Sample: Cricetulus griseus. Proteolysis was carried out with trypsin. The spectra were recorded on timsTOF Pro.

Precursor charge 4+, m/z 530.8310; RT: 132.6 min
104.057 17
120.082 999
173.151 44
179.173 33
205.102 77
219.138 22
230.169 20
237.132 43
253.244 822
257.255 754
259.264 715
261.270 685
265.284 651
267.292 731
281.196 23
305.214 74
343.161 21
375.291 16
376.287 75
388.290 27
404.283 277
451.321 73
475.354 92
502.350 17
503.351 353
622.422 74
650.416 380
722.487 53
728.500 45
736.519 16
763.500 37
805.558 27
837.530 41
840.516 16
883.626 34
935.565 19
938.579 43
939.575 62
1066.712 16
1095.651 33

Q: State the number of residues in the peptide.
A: Residues: 10.

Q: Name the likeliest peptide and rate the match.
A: [TMTpro]-VVFIFDPDK[TMTpro]K[TMTpro] - secure

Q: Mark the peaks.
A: imm. F = 120.082; whole tag = 305.214; a1 = 376.287; b1 = 404.283; y1 = 451.321; a2 = 475.354; b2 = 503.351; a3 = 622.422; b3 = 650.416; b4 = 763.500; y2 = 883.626

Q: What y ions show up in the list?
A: y1 and y2.

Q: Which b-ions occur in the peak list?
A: b1, b2, b3 and b4.